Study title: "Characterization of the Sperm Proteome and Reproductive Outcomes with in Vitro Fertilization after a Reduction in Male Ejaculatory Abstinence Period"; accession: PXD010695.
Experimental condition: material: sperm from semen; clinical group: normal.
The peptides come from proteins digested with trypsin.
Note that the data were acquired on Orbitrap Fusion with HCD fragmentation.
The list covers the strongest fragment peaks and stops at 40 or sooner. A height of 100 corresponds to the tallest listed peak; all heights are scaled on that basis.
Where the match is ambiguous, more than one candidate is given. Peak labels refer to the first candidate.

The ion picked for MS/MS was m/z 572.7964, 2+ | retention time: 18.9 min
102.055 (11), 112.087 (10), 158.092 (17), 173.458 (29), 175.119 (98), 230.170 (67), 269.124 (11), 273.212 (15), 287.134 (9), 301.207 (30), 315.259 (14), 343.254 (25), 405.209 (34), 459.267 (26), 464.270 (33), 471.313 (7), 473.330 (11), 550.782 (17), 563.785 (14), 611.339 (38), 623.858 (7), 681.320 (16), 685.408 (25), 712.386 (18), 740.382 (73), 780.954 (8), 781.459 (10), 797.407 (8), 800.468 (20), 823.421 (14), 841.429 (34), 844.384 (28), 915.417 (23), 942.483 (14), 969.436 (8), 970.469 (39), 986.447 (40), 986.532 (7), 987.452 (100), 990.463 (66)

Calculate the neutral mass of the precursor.
The neutral mass is 1143.578 Da, from (m/z − 1.00728) × 2.

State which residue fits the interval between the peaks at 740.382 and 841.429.
The spacing of 101.047 matches threonine (T), whose residue mass is 101.048.

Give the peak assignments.
y1 +R (175.12); y3 +TE (405.21); y5 +FE (681.32); y6 +Y (844.38); b1 +[+229.1629]-A (301.21); b2 +Y (464.27); b3 +F (611.34); b4 +E (740.38); b5 +T (841.43); b6 +E (970.47); y1-NH3 (158.09); y2-NH3 (287.13); b5-H2O (823.42); a1 (273.21); a4 (712.39); a6 (942.48); precursor-H2O++ (563.79); immonium E (102.06); immonium R-NH3 (112.09); tag ion (230.17)

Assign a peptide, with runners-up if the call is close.
[+229.1629]-AYFETER, 99%

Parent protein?
Eukaryotic peptide chain release factor GTP-binding subunit ERF3B (GSPT2, Q8IYD1), residues 274 to 280.

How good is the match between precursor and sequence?
The calculated value is m/z 572.7954, and the resulting error is +1.7 ppm.

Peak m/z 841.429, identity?
What appears at m/z 841.429 is b5, namely the first 5 residues (AYFET), charge 1+.